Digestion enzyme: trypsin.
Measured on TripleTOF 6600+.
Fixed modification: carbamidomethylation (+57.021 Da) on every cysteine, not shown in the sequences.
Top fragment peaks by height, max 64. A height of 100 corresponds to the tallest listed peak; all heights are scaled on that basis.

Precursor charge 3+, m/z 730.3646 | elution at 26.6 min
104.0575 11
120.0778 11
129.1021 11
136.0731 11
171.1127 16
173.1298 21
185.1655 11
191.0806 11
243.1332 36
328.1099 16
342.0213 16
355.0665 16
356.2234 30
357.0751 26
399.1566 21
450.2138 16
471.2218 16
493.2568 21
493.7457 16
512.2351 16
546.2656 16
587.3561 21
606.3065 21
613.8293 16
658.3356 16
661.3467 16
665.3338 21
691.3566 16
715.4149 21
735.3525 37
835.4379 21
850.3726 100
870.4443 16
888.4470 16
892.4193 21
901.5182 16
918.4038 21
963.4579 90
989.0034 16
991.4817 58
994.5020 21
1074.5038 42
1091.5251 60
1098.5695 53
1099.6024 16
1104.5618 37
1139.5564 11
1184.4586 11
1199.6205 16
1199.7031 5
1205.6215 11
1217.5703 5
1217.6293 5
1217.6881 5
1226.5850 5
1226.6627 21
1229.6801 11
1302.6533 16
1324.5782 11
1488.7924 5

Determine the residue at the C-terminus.
Lysine, i.e. K.

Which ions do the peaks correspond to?
y1-H2O at 129.1021, b3 at 328.1099, b4 at 399.1566, y4 at 450.2138, b9²⁺ at 493.2568, b5 at 512.2351, y10²⁺ at 546.2656, y6 at 606.3065, b11²⁺ at 613.8293, y7 at 735.3525, y8 at 850.3726, b16²⁺ at 870.4443, b8 at 888.4470, y9 at 963.4579, y18²⁺ at 989.0034, y10-NH3 at 1074.5038, y10 at 1091.5251, b10 at 1098.5695, b11 at 1226.6627

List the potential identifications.
DPDAIKTFPIQLDEGVTDSK
Match confidence: 90%